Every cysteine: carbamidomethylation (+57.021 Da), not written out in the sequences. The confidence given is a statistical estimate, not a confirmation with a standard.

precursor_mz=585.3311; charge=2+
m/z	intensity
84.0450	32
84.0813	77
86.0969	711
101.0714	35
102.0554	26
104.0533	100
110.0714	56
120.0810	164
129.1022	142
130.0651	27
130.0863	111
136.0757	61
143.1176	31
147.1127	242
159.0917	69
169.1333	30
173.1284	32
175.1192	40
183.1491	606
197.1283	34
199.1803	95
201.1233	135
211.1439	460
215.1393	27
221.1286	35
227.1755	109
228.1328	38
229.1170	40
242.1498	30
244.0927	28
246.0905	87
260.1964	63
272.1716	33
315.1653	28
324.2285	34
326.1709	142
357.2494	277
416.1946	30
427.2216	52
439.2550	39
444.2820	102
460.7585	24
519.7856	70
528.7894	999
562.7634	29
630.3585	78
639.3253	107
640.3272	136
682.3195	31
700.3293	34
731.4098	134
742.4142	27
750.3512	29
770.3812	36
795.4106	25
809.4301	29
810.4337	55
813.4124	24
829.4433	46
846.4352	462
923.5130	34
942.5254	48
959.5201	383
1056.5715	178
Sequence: LPLDTWSPLK, 99%
Mods: none
Formula: C56H88N12O15
Calculated monoisotopic mass: 1168.6492 Da
Matched intensity: 76%
From protein: Beta-ureidopropionase (PSYICH_LOCUS9571, A0A9P0GEC2)
Taxon: Psylliodes chrysocephalus
Residues whose order the peaks leave open: none
Marked peaks: 147.11 = y1, 260.20 = y2, 357.25 = y3, 444.28 = y4, 630.36 = y5, 731.41 = y6, 846.44 = y7, 959.52 = y8, 1056.57 = y9, 528.79 = y9++, 211.14 = b2, 324.23 = b3, 439.26 = b4, 813.41 = b7, 129.10 = y1-H2O, 130.09 = y1-NH3, 519.79 = y9-H2O++, 795.41 = b7-H2O, 183.15 = a2, 201.12 = LD-CO internal, 229.12 = LD internal, 326.17 = PLD internal, 427.22 = PLDT internal, 700.33 = PLDTWS internal, 84.08 = immonium K-NH3, 86.10 = immonium L/I, 159.09 = immonium W

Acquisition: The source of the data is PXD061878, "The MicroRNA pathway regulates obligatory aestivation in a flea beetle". The biological source of the sample is Psylliodes chrysocephalus. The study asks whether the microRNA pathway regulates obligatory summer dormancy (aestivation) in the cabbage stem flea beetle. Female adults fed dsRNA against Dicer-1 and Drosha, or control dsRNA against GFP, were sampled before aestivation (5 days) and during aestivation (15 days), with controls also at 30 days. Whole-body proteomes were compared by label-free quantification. The peptides come from proteins digested with trypsin. The measurements used Q Exactive as the mass spectrometer and HCD for fragmentation.